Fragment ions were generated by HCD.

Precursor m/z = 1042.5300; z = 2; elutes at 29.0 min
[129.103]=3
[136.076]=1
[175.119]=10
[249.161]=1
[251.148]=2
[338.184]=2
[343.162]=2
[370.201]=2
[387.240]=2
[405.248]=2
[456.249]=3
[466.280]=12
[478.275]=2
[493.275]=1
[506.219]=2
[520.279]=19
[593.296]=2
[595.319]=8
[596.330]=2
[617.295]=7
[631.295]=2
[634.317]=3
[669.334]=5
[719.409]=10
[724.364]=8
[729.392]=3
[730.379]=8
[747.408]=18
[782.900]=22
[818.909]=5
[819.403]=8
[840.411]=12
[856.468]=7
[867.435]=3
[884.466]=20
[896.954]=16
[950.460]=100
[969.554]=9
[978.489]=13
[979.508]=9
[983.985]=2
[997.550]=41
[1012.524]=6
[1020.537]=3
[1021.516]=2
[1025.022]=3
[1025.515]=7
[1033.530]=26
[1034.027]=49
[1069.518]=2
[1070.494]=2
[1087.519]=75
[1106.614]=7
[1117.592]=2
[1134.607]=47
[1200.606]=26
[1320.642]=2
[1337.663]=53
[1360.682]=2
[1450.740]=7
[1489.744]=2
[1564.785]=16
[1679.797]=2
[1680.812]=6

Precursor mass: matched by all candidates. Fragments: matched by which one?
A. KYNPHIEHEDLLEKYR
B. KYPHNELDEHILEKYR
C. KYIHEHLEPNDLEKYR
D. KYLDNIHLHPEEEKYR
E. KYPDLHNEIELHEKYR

KYLDNIHLHPEEEKYR, candidate D.

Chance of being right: 99%
Fragment matches: y7+ 950.460; y8+ 1087.519; y10+ 1337.663; prec-NH3++ 1034.027; b9+ 1134.607; b8+ 997.550; y9+ 1200.606; prec-H2O++ 1033.530; y12++ 782.900; b7+ 884.466; b4+ 520.279; b6+ 747.408; y12+ 1564.785; y14++ 896.954; y15++ 978.489; y3+ 466.280; y13++ 840.411; a6+ 719.409; y1+ 175.119; a8+ 969.554; y5+ 724.364; y4+ 595.319; b6-NH3+ 730.379; a7+ 856.468; y11+ 1450.740; b5-NH3+ 617.295; a9+ 1106.614; y10++ 669.334; b5+ 634.317; b7-NH3+ 867.435; internal LDNI 456.249; b6-H2O+ 729.392; y2+ 338.184; y8-NH3+ 1070.494; y10-NH3+ 1320.642; y13+ 1679.797; b12+ 1489.744; internal LDN 343.162; b3-H2O+ 387.240; y8-H2O+ 1069.518; b11+ 1360.682; b9-NH3+ 1117.592; b3+ 405.248; internal NIHL 478.275; Imm-Y 136.076